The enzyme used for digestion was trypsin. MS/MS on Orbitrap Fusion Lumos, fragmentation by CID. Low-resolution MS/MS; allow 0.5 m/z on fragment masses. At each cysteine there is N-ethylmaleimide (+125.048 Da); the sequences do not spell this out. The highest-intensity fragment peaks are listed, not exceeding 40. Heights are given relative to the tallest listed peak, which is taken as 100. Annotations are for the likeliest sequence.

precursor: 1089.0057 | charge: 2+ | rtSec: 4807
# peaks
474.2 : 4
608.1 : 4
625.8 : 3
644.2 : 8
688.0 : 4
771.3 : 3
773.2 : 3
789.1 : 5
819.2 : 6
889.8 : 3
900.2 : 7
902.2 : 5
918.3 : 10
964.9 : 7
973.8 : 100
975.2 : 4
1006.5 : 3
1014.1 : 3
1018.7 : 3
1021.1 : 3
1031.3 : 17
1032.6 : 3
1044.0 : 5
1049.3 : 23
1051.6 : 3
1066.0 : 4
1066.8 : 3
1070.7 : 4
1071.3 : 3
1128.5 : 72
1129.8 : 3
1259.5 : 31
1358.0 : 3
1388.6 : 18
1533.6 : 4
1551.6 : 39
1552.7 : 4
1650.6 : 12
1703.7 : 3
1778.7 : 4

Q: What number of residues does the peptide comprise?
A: Residue count: 19.

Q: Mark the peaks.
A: y4 at 474.2, y6 at 644.2, y7 at 773.2, y8 at 902.2, y10 at 1128.5, y11 at 1259.5, y12 at 1388.6, y13 at 1551.6, y14 at 1650.6, y15 at 1778.7, y15²⁺ at 889.8, y17²⁺ at 973.8, b7 at 789.1, b8 at 918.3, b9 at 1049.3, b15 at 1703.7, y17-H2O²⁺ at 964.9, b6-H2O at 608.1, b7-H2O at 771.3, b8-H2O at 900.2, y9 or b9-H2O at 1031.3, y13 isotope at 1552.7

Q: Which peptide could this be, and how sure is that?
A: TEPAQVYEMPEEEGLGEIR
How sure: 99%
Other possibilities: -

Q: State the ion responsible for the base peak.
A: The identity of the m/z 973.8 peak is y17²⁺: the last 17 residues (PAQVYEMPEEEGLGEIR), charge 2+.